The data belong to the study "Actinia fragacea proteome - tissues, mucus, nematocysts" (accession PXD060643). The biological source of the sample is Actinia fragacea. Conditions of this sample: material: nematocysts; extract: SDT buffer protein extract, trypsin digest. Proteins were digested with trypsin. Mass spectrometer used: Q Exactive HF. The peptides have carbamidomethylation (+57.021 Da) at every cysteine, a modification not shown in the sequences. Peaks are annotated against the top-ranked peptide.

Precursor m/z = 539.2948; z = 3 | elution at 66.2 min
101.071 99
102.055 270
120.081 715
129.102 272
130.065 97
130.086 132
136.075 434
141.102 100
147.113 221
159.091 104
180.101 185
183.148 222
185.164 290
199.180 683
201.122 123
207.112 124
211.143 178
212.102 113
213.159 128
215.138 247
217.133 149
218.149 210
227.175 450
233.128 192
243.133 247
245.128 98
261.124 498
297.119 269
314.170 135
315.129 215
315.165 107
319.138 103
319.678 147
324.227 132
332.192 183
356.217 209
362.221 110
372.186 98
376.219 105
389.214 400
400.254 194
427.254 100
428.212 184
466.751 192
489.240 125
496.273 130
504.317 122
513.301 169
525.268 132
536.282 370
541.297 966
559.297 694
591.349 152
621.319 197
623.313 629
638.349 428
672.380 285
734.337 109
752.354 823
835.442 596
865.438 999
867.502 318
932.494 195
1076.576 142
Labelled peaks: 147.11 (y1 +K); 218.15 (y2 +A); 332.19 (y3 +N); 389.21 (y4 +G); 536.28 (y5 +F); 623.31 (y6 +S); 752.35 (y7 +E); 865.44 (y8 +L); 227.18 (b2 +II); 356.22 (b3 +E); 427.25 (b4 +A); 541.30 (b5 +N); 638.35 (b6 +P); 129.10 (y1-H2O); 130.09 (y1-NH3); 201.12 (y2-NH3); 315.17 (y3-NH3); 372.19 (y4-NH3); 734.34 (y7-H2O); 621.32 (b6-NH3); 199.18 (a2); 513.30 (a5); 183.15 (internal PL-CO); 211.14 (internal PL); 212.10 (internal NP); 215.14 (internal IE-CO); 243.13 (internal IE); 297.12 (internal EAN-H2O); 314.17 (internal IEA); 315.13 (internal EAN); 319.14 (internal FGN); 324.23 (internal PLL); 428.21 (internal IEAN); 102.06 (imm E); 120.08 (imm F)
Proposed peptide: IIEANPLLESFGNAK, 0.99
Mods: none
Formula: C73H118N18O23
Mass error: +0.5 ppm
Share of listed intensity explained: 64%
Bonds covered: 13 of 14
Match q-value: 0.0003
Precursor neutral mass: 1614.863 Da
Residues the ladder does not order: none